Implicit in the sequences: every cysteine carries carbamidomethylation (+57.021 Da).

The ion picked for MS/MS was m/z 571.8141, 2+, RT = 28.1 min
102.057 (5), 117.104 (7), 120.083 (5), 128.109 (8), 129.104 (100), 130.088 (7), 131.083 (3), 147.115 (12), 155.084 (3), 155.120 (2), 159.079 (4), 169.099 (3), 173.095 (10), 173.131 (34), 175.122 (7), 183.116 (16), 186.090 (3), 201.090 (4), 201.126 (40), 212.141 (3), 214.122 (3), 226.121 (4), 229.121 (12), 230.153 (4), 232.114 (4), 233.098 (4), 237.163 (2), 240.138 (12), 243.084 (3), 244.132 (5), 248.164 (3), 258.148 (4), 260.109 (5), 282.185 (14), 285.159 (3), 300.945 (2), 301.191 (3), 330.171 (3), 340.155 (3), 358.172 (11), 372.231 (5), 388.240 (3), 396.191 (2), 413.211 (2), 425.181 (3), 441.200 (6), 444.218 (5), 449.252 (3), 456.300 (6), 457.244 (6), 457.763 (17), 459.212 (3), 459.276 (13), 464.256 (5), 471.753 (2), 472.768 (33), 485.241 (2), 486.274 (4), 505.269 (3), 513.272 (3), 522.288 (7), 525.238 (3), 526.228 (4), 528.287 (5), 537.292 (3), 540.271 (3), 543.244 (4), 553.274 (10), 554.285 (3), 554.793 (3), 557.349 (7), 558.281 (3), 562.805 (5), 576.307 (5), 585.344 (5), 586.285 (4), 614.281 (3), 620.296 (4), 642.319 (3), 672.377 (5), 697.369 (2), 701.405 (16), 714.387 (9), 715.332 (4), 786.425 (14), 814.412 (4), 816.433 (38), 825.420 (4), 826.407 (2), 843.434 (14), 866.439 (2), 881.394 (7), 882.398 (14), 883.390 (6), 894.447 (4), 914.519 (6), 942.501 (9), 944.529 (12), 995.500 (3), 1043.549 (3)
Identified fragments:
  147.12 y1
  248.16 y2
  714.39 y6
  843.43 y7
  942.50 y8
  471.75 y8^2+
  201.13 b2
  129.10 y1-H2O
  130.09 y1-NH3
  230.15 y2-H2O
  825.42 y7-H2O
  826.41 y7-NH3
  413.21 y7-H2O^2+
  183.12 b2-H2O
  282.19 b3-H2O
  173.13 a2
  562.81 prec-H2O^2+
  102.06 immonium E
Ranking:
  TVVEVHETTK (fairly confident)
Monoisotopic mass: 1141.5979 Da
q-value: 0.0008
From protein: Type VII secretion system accessory factor EsaA (esaA, A0A7Z8G592)
Order not shown by the fragments: T1-V2, V5-T8

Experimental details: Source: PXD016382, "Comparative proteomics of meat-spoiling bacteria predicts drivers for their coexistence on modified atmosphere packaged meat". Cleavage enzyme: trypsin. The instrument in this experiment was Q Exactive HF-X; ions were fragmented by HCD.